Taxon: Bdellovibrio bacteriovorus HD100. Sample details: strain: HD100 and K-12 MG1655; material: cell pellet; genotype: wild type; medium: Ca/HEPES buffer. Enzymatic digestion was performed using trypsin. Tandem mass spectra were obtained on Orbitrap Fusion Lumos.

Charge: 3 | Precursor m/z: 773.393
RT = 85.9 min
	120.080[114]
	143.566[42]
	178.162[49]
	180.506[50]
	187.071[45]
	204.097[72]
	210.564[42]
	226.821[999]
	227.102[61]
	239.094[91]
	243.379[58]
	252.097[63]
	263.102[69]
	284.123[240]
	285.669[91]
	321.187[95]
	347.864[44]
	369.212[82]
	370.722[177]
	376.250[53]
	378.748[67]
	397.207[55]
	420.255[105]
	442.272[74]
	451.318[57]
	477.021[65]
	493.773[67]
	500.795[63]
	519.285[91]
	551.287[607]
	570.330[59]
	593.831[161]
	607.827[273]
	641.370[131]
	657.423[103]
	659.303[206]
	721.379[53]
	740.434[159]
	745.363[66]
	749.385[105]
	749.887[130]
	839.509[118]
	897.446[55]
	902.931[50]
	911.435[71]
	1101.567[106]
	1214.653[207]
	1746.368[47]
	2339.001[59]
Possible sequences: {"(tmtpro)-HQAVVM(ox)DLPEGLFDIENA": "likely, 65%", "(tmtpro)-HQAVVM(ox)DLPEGLFDLENA": "long shot, 30%"}
Mass alone cannot separate the I and L versions.
Measured neutral mass: 2317.157 Da
Ion assignments, assuming the first:
120.080	imm F
187.071	y2-NH3
204.097	y2
227.102	PE internal
263.102	FD internal
284.123	PEG internal
285.669	b2++
321.187	b3++
370.722	b4++
397.207	LPEG internal
420.255	b5++
442.272	b1
493.773	b6++
551.287	b7++
570.330	b2
607.827	b8++
641.370	b3
659.303	PEGLFD internal
740.434	b4
749.385	b11++
749.887	b11++ 13C
839.509	b5
1101.567	b7
1214.653	b8